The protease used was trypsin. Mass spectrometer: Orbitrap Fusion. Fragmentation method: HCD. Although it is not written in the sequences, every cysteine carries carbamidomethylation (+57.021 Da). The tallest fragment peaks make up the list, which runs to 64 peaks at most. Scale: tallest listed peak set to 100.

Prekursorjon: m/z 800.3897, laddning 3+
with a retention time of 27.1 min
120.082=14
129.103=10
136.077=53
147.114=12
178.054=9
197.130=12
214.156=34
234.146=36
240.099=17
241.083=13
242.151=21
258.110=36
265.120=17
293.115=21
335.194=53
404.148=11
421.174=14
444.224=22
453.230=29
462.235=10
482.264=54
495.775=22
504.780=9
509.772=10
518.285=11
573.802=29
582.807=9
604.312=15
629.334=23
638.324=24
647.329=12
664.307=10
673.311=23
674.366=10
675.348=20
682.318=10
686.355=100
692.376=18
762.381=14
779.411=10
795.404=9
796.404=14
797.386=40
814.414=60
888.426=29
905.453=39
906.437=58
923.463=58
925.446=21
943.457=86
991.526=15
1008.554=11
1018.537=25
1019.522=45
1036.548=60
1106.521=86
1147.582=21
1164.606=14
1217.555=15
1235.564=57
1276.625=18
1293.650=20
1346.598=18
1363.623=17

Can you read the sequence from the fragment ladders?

For the precursor at m/z 800.3897 in charge state 3+, the neutral mass is 2398.147 Da.

y fragments, read from the C-terminus, starting with one water and one proton (19.018):
y1 147.114: +128.096 = K
y2 234.146: +87.032 = S
y3 335.194: +101.048 = T
y4 482.264: +147.070 = F
y5 629.334: +147.070 = F
y6 686.355: +57.021 = G
y7 814.414: +128.059 = Q
y8 943.457: +129.043 = E
y9 1106.521: +163.064 = Y
y10 1235.564: +129.043 = E
y11 1363.623: +128.059 = Q
End of the y ladder to MH+: 1035.53 = an unread stretch

With a proton (1.007) as the starting point, the b ladder from the N-terminus reads:
b2 242.151: +241.144 = possibly L/I + Q
b 692.376: +450.225 = an unread stretch
b 779.411: +87.035 = S
b 923.463: +144.052 = possibly G + S
b 1036.548: +113.085 = L/I
b 1164.606: +128.058 = Q
b 1293.650: +129.044 = E

Putting the steps together: [241.144 Da][450.225 Da]S[144.052 Da]LQEYEQGFFTSK. This is not a full sequence. Any L could be I.

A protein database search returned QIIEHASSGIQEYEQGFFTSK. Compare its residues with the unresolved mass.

241.144 = QI (calculated 241.143)
450.225 = IEHA (calculated 450.223)
144.052 = SG (calculated 144.053)
Calculated mass 2398.144 Da; observed 2398.147 Da.

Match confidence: 0.99
Matched peaks: 686.355 -> y6, 943.457 -> y8, 1106.521 -> y9, 1036.548 -> b10, 814.414 -> y7, 906.437 -> b9-NH3, 923.463 -> b9, 1235.564 -> y10, 482.264 -> y4, 335.194 -> y3, 136.077 -> Imm-Y, 1019.522 -> b10-NH3, 797.386 -> y7-NH3, 905.453 -> b9-H2O, 258.110 -> int. QE, 234.146 -> y2, 214.156 -> a2, 573.802 -> b11-H2O++, 453.230 -> b9-H2O++, 1018.537 -> b10-H2O, 638.324 -> b12-H2O++, 629.334 -> y5, 673.311 -> y11-H2O++, 925.446 -> y8-H2O, 242.151 -> b2, 1147.582 -> b11-NH3, 293.115 -> int. EY, 1293.650 -> b12, 675.348 -> b6-NH3, 1276.625 -> b12-NH3, 1346.598 -> y11-NH3, 692.376 -> b6, 240.099 -> int. QE-H2O, 1363.623 -> y11, 265.120 -> int. EY-CO, 604.312 -> b5-NH3, 1217.555 -> y10-H2O, 120.082 -> Imm-F, 1164.606 -> b11, 796.404 -> y7-H2O, 762.381 -> b7-NH3, 421.174 -> int. QEY, 147.114 -> y1, 647.329 -> b12++, 1008.554 -> a10, 779.411 -> b7, 674.366 -> b6-H2O, 129.103 -> y1-H2O, 509.772 -> b10-H2O++, 462.235 -> b9++, 682.318 -> y11++, 582.807 -> b11++